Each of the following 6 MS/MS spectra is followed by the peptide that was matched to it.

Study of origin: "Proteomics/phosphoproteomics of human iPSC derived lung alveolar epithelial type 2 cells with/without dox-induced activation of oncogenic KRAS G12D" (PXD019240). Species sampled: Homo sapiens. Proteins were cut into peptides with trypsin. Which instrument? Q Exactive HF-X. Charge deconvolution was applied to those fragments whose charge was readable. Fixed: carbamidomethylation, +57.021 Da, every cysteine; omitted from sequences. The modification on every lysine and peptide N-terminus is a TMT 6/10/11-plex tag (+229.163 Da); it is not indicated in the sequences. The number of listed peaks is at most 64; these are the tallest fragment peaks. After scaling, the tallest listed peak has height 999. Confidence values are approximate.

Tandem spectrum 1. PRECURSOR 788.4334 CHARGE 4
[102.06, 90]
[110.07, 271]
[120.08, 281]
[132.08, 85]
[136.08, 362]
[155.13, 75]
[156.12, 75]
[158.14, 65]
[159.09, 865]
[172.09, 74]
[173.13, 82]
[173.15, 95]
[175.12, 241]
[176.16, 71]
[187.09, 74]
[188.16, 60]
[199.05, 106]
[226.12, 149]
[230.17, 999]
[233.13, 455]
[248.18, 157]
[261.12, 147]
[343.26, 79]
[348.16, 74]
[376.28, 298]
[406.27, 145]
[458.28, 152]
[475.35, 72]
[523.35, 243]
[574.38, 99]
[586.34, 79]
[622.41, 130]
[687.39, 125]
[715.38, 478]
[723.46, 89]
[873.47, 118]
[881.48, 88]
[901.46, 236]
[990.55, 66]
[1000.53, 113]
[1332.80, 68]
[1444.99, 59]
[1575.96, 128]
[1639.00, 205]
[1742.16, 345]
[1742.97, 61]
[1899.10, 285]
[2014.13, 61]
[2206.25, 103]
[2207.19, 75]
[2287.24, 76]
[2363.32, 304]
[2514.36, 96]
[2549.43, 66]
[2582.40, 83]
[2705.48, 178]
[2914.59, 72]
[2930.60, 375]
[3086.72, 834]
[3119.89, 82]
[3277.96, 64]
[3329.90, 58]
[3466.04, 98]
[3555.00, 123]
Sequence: M(ox)FIGGLSWDTSKKDLTEYLSR
Posterior probability: 90%
Formula: C134[13C]12H231N30[15N]3O41S | Backbone bonds with an ion: 6 of 20
Fragment assignments:
[102.06, 90] (immonium E)
[110.07, 271] (?)
[120.08, 281] (immonium F)
[132.08, 85] (?)
[136.08, 362] (immonium Y)
[155.13, 75] (?)
[156.12, 75] (?)
[158.14, 65] (?)
[159.09, 865] (immonium W)
[172.09, 74] (?)
[173.13, 82] (?)
[173.15, 95] (?)
[175.12, 241] (y1)
[176.16, 71] (?)
[187.09, 74] (?)
[188.16, 60] (?)
[199.05, 106] (?)
[226.12, 149] (?)
[230.17, 999] (intact tag)
[233.13, 455] (?)
[248.18, 157] (?)
[261.12, 147] (?)
[343.26, 79] (?)
[348.16, 74] (?)
[376.28, 298] (?)
[406.27, 145] (?)
[458.28, 152] (?)
[475.35, 72] (?)
[523.35, 243] (?)
[574.38, 99] (?)
[586.34, 79] (?)
[622.41, 130] (?)
[687.39, 125] (?)
[715.38, 478] (?)
[723.46, 89] (?)
[873.47, 118] (?)
[881.48, 88] (y7)
[901.46, 236] (?)
[990.55, 66] (?)
[1000.53, 113] (?)
[1332.80, 68] (?)
[1444.99, 59] (?)
[1575.96, 128] (?)
[1639.00, 205] (?)
[1742.16, 345] (?)
[1742.97, 61] (?)
[1899.10, 285] (y12)
[2014.13, 61] (y13)
[2206.25, 103] (b14-CH4SO)
[2207.19, 75] (?)
[2287.24, 76] (y15)
[2363.32, 304] (?)
[2514.36, 96] (y18)
[2549.43, 66] (b17-CH4SO)
[2582.40, 83] (?)
[2705.48, 178] (?)
[2914.59, 72] (?)
[2930.60, 375] (?)
[3086.72, 834] (?)
[3119.89, 82] (?)
[3277.96, 64] (?)
[3329.90, 58] (?)
[3466.04, 98] (?)
[3555.00, 123] (?)

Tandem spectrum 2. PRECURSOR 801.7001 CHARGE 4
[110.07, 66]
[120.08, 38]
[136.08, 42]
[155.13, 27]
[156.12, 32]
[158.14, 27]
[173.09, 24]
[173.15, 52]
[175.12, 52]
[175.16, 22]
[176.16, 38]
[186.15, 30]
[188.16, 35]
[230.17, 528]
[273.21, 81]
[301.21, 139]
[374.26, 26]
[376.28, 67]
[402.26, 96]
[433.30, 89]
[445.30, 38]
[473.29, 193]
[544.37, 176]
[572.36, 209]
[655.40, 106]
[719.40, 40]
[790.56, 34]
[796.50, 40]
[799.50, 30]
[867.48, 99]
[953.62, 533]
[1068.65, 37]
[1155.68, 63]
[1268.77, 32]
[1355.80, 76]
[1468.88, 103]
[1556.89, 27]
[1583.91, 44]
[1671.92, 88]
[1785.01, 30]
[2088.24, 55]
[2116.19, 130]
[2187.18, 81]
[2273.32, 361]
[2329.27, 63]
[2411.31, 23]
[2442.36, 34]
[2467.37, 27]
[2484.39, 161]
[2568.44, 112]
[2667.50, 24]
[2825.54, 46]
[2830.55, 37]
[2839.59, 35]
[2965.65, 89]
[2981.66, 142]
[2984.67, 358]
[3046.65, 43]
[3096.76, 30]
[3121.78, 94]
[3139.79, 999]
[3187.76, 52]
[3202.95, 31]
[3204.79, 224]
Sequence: ATAVM(ox)PDGQFKDISLSDYKGK
Posterior probability: 99%
Formula: C132[13C]16H239N29[15N]4O42S | Backbone bonds with an ion: 17 of 20
Fragment assignments:
[110.07, 66] (?)
[120.08, 38] (immonium F)
[136.08, 42] (immonium Y)
[155.13, 27] (?)
[156.12, 32] (?)
[158.14, 27] (?)
[173.09, 24] (?)
[173.15, 52] (?)
[175.12, 52] (?)
[175.16, 22] (?)
[176.16, 38] (?)
[186.15, 30] (?)
[188.16, 35] (?)
[230.17, 528] (intact tag)
[273.21, 81] (a1)
[301.21, 139] (b1)
[374.26, 26] (a2)
[376.28, 67] (y1)
[402.26, 96] (b2)
[433.30, 89] (y2)
[445.30, 38] (a3)
[473.29, 193] (b3)
[544.37, 176] (a4)
[572.36, 209] (b4)
[655.40, 106] (b5-CH4SO)
[719.40, 40] (b5)
[790.56, 34] (y3)
[796.50, 40] (?)
[799.50, 30] (?)
[867.48, 99] (b7-CH4SO)
[953.62, 533] (y4)
[1068.65, 37] (y5)
[1155.68, 63] (y6)
[1268.77, 32] (y7)
[1355.80, 76] (y8)
[1468.88, 103] (y9)
[1556.89, 27] (b11-CH4SO)
[1583.91, 44] (y10)
[1671.92, 88] (b12-CH4SO)
[1785.01, 30] (b13-CH4SO)
[2088.24, 55] (y12)
[2116.19, 130] (?)
[2187.18, 81] (b17-CH4SO)
[2273.32, 361] (y14)
[2329.27, 63] (?)
[2411.31, 23] (?)
[2442.36, 34] (?)
[2467.37, 27] (y16-H2O)
[2484.39, 161] (?)
[2568.44, 112] (y17-CH4SO)
[2667.50, 24] (y18-CH4SO)
[2825.54, 46] (?)
[2830.55, 37] (?)
[2839.59, 35] (y20-CH4SO)
[2965.65, 89] (?)
[2981.66, 142] (?)
[2984.67, 358] (?)
[3046.65, 43] (?)
[3096.76, 30] (?)
[3121.78, 94] (?)
[3139.79, 999] (?)
[3187.76, 52] (?)
[3202.95, 31] (?)
[3204.79, 224] (?)

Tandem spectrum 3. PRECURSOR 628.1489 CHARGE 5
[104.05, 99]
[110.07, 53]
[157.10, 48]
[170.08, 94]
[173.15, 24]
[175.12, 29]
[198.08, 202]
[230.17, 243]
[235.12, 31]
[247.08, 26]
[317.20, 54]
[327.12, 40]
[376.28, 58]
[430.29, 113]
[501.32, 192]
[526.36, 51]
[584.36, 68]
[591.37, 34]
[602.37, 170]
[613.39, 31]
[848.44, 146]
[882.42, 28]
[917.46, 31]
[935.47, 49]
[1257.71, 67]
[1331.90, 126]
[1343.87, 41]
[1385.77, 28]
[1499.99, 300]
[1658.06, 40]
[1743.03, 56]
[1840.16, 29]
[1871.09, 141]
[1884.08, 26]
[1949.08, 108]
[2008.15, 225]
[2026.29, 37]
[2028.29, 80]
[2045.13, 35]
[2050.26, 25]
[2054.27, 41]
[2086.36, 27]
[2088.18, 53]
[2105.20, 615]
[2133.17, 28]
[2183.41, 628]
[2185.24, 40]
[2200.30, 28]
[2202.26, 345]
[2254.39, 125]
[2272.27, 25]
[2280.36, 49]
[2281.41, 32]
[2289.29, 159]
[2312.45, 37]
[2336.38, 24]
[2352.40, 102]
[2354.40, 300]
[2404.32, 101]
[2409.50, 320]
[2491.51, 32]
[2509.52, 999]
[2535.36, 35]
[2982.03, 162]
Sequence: SLATMDSPPHQKQPQRGEVSQK
Posterior probability: 99%
Formula: C126[13C]12H229N36[15N]3O41S | Backbone bonds with an ion: 15 of 21
Fragment assignments:
[104.05, 99] (immonium M)
[110.07, 53] (immonium H)
[157.10, 48] (?)
[170.08, 94] (?)
[173.15, 24] (?)
[175.12, 29] (?)
[198.08, 202] (?)
[230.17, 243] (intact tag)
[235.12, 31] (?)
[247.08, 26] (?)
[317.20, 54] (b1)
[327.12, 40] (?)
[376.28, 58] (y1)
[430.29, 113] (b2)
[501.32, 192] (b3)
[526.36, 51] (?)
[584.36, 68] (b4-H2O)
[591.37, 34] (y3)
[602.37, 170] (b4)
[613.39, 31] (?)
[848.44, 146] (b6)
[882.42, 28] (?)
[917.46, 31] (b7-H2O)
[935.47, 49] (b7)
[1257.71, 67] (y9)
[1331.90, 126] (?)
[1343.87, 41] (?)
[1385.77, 28] (y10)
[1499.99, 300] (?)
[1658.06, 40] (?)
[1743.03, 56] (y11)
[1840.16, 29] (?)
[1871.09, 141] (y12)
[1884.08, 26] (?)
[1949.08, 108] (?)
[2008.15, 225] (y13)
[2026.29, 37] (?)
[2028.29, 80] (?)
[2045.13, 35] (?)
[2050.26, 25] (?)
[2054.27, 41] (?)
[2086.36, 27] (?)
[2088.18, 53] (y14-NH3)
[2105.20, 615] (y14)
[2133.17, 28] (?)
[2183.41, 628] (?)
[2185.24, 40] (y15-NH3)
[2200.30, 28] (?)
[2202.26, 345] (y15)
[2254.39, 125] (?)
[2272.27, 25] (y16-NH3)
[2280.36, 49] (?)
[2281.41, 32] (?)
[2289.29, 159] (y16)
[2312.45, 37] (?)
[2336.38, 24] (?)
[2352.40, 102] (?)
[2354.40, 300] (?)
[2404.32, 101] (y17)
[2409.50, 320] (?)
[2491.51, 32] (?)
[2509.52, 999] (?)
[2535.36, 35] (y18)
[2982.03, 162] (?)

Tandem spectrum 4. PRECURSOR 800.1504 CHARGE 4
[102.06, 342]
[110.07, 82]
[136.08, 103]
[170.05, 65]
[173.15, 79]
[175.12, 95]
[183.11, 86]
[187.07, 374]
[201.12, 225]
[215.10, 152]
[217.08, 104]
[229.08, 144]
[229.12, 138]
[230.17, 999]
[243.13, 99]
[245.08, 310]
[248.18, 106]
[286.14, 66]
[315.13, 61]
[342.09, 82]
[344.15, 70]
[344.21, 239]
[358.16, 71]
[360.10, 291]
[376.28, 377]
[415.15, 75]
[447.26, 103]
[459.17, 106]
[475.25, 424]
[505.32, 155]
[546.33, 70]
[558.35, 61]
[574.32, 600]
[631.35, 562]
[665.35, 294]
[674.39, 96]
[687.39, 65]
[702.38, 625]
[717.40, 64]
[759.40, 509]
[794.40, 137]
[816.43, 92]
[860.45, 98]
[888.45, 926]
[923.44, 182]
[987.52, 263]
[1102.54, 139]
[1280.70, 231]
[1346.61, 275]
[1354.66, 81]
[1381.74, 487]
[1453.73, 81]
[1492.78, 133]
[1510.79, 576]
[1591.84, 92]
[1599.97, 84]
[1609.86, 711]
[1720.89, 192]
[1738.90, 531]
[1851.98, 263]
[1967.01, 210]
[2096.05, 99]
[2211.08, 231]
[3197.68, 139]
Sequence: NMVGAGEVDEDLEVETKEECEK
Posterior probability: 99%
Formula: C125[13C]12H224N29[15N]3O50S2 | Backbone bonds with an ion: 21 of 21
Fragment assignments:
[102.06, 342] (immonium E)
[110.07, 82] (?)
[136.08, 103] (?)
[170.05, 65] (?)
[173.15, 79] (?)
[175.12, 95] (?)
[183.11, 86] (?)
[187.07, 374] (int. GE)
[201.12, 225] (int. EV-CO)
[215.10, 152] (int. VD)
[217.08, 104] (int. DE-CO)
[229.08, 144] (?)
[229.12, 138] (int. EV)
[230.17, 999] (intact tag)
[243.13, 99] (int. LE)
[245.08, 310] (int. DE)
[248.18, 106] (?)
[286.14, 66] (?)
[315.13, 61] (int. GAGE)
[342.09, 82] (int. DED-H2O)
[344.15, 70] (int. EVD)
[344.21, 239] (b1)
[358.16, 71] (int. EDL)
[360.10, 291] (int. DED)
[376.28, 377] (y1)
[415.15, 75] (?)
[447.26, 103] (a2)
[459.17, 106] (int. VDED)
[475.25, 424] (b2)
[505.32, 155] (y2)
[546.33, 70] (a3)
[558.35, 61] (?)
[574.32, 600] (b3)
[631.35, 562] (b4)
[665.35, 294] (y3)
[674.39, 96] (a5)
[687.39, 65] (?)
[702.38, 625] (b5)
[717.40, 64] (int. ETKE)
[759.40, 509] (b6)
[794.40, 137] (y4)
[816.43, 92] (?)
[860.45, 98] (a7)
[888.45, 926] (b7)
[923.44, 182] (y5)
[987.52, 263] (b8)
[1102.54, 139] (b9)
[1280.70, 231] (y6)
[1346.61, 275] (b11)
[1354.66, 81] (?)
[1381.74, 487] (y7)
[1453.73, 81] (?)
[1492.78, 133] (y8-H2O)
[1510.79, 576] (y8)
[1591.84, 92] (y9-H2O)
[1599.97, 84] (?)
[1609.86, 711] (y9)
[1720.89, 192] (y10-H2O)
[1738.90, 531] (y10)
[1851.98, 263] (y11)
[1967.01, 210] (y12)
[2096.05, 99] (y13)
[2211.08, 231] (y14)
[3197.68, 139] (?)

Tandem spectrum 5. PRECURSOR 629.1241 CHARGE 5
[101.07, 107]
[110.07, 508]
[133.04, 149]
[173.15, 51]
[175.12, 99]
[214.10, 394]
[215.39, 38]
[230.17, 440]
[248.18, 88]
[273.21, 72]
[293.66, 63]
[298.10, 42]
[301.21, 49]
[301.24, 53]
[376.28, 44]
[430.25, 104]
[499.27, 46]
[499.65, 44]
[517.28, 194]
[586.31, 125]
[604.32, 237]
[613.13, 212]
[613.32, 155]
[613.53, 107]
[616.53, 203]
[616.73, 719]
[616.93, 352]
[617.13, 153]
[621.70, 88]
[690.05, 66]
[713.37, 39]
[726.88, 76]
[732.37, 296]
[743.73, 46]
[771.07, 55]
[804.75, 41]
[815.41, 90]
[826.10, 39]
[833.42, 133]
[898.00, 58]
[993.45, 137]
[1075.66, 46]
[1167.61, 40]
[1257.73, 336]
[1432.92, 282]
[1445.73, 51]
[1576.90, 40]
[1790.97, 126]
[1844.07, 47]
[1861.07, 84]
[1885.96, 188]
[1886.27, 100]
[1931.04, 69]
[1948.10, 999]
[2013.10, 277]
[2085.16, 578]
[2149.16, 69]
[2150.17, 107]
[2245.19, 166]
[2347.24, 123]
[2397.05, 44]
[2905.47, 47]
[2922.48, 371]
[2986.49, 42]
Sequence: AESSQTCHSEQGDKKM(ox)EEK
Posterior probability: 90%
Formula: C118[13C]16H221N31[15N]4O46S2 | Backbone bonds with an ion: 8 of 18
Fragment assignments:
[101.07, 107] (immonium Q)
[110.07, 508] (immonium H)
[133.04, 149] (immonium C(cam))
[173.15, 51] (?)
[175.12, 99] (?)
[214.10, 394] (?)
[215.39, 38] (?)
[230.17, 440] (intact tag)
[248.18, 88] (?)
[273.21, 72] (a1)
[293.66, 63] (?)
[298.10, 42] (?)
[301.21, 49] (b1)
[301.24, 53] (?)
[376.28, 44] (y1)
[430.25, 104] (b2)
[499.27, 46] (b3-H2O)
[499.65, 44] (?)
[517.28, 194] (b3)
[586.31, 125] (b4-H2O)
[604.32, 237] (b4)
[613.13, 212] (?)
[613.32, 155] (?)
[613.53, 107] (?)
[616.53, 203] (?)
[616.73, 719] (?)
[616.93, 352] (?)
[617.13, 153] (?)
[621.70, 88] (?)
[690.05, 66] (?)
[713.37, 39] (?)
[726.88, 76] (?)
[732.37, 296] (b5)
[743.73, 46] (?)
[771.07, 55] (?)
[804.75, 41] (?)
[815.41, 90] (b6-H2O)
[826.10, 39] (?)
[833.42, 133] (b6)
[898.00, 58] (?)
[993.45, 137] (b7)
[1075.66, 46] (?)
[1167.61, 40] (?)
[1257.73, 336] (?)
[1432.92, 282] (?)
[1445.73, 51] (?)
[1576.90, 40] (?)
[1790.97, 126] (?)
[1844.07, 47] (?)
[1861.07, 84] (y10-CH4SO)
[1885.96, 188] (?)
[1886.27, 100] (?)
[1931.04, 69] (?)
[1948.10, 999] (y11-CH4SO)
[2013.10, 277] (?)
[2085.16, 578] (y12-CH4SO)
[2149.16, 69] (y12)
[2150.17, 107] (y12 M+1)
[2245.19, 166] (y13-CH4SO)
[2347.24, 123] (?)
[2397.05, 44] (?)
[2905.47, 47] (?)
[2922.48, 371] (?)
[2986.49, 42] (?)

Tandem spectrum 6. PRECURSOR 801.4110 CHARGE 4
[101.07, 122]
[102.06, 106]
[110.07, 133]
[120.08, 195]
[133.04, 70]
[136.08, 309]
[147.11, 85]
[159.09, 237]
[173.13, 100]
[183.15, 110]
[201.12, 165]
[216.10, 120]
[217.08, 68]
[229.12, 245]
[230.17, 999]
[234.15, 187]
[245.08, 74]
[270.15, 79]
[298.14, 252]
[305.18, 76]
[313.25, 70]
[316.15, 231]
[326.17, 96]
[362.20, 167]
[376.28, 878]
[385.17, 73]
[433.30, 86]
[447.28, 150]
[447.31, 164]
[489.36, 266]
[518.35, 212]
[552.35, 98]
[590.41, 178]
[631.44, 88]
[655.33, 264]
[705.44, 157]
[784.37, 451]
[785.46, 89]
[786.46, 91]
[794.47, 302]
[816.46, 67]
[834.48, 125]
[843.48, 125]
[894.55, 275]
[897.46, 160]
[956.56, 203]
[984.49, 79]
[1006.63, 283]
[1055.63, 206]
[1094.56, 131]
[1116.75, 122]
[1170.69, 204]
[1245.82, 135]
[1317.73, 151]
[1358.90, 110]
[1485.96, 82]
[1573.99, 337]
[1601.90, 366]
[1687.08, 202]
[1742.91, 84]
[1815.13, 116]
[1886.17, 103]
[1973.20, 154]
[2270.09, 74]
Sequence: YFDEISQDTGKYCFGVEDTLK
Posterior probability: 99%
Formula: C136[13C]12H223N28[15N]3O45S | Backbone bonds with an ion: 11 of 20
Fragment assignments:
[101.07, 122] (immonium Q)
[102.06, 106] (immonium E)
[110.07, 133] (?)
[120.08, 195] (immonium F)
[133.04, 70] (immonium C(cam))
[136.08, 309] (immonium Y)
[147.11, 85] (?)
[159.09, 237] (?)
[173.13, 100] (?)
[183.15, 110] (?)
[201.12, 165] (?)
[216.10, 120] (?)
[217.08, 68] (?)
[229.12, 245] (?)
[230.17, 999] (intact tag)
[234.15, 187] (?)
[245.08, 74] (?)
[270.15, 79] (?)
[298.14, 252] (?)
[305.18, 76] (?)
[313.25, 70] (?)
[316.15, 231] (?)
[326.17, 96] (?)
[362.20, 167] (?)
[376.28, 878] (y1)
[385.17, 73] (?)
[433.30, 86] (?)
[447.28, 150] (?)
[447.31, 164] (?)
[489.36, 266] (y2)
[518.35, 212] (?)
[552.35, 98] (?)
[590.41, 178] (y3)
[631.44, 88] (?)
[655.33, 264] (b3)
[705.44, 157] (y4)
[784.37, 451] (b4)
[785.46, 89] (?)
[786.46, 91] (?)
[794.47, 302] (?)
[816.46, 67] (y5-H2O)
[834.48, 125] (y5)
[843.48, 125] (?)
[894.55, 275] (?)
[897.46, 160] (b5)
[956.56, 203] (?)
[984.49, 79] (b6)
[1006.63, 283] (?)
[1055.63, 206] (?)
[1094.56, 131] (?)
[1116.75, 122] (?)
[1170.69, 204] (?)
[1245.82, 135] (?)
[1317.73, 151] (?)
[1358.90, 110] (?)
[1485.96, 82] (?)
[1573.99, 337] (?)
[1601.90, 366] (?)
[1687.08, 202] (?)
[1742.91, 84] (b11)
[1815.13, 116] (?)
[1886.17, 103] (?)
[1973.20, 154] (?)
[2270.09, 74] (b15)